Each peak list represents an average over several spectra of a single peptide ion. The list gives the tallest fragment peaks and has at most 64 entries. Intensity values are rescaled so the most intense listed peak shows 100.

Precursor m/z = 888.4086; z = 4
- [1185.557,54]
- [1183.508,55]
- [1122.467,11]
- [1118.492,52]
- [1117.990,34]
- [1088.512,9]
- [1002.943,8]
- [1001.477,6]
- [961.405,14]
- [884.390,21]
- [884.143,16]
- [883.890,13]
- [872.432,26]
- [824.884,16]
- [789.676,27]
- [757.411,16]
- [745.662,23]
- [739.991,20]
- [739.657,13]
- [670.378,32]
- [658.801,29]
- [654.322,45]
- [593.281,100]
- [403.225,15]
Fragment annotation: 403.23 (y3), 670.38 (y6), 757.41 (y7), 872.43 (y8), 1001.48 (y9), 1088.51 (y10), 1185.56 (y11), 593.28 (y11²⁺), 658.80 (y12²⁺), 1122.47 (y21²⁺), 654.32 (b12²⁺), 824.88 (b15²⁺), 1002.94 (b19²⁺), 1117.99 (b21²⁺), 745.66 (b21³⁺), 1183.51 (b22²⁺), 883.89 (precursor-H2O⁴⁺), 884.14 (precursor-NH3⁴⁺), 884.39 (precursor-NH3⁴⁺ iso1), 1118.49 (b21²⁺ iso1)
Interpretation: KSETLAHETNPVPDEPGSDTEMPSEDSPAVDIR
Reliability: probable, 90%
Modified residues: none
Calculated monoisotopic mass: 3549.6053 Da
Matched intensity: 89%
Order not fixed by the main ion series: K1-V12, P13-E15, P16-D19, T20-E21, P28-V30, D31-R33

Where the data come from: The sample derives from Zea mays. Ions fragmented via CID.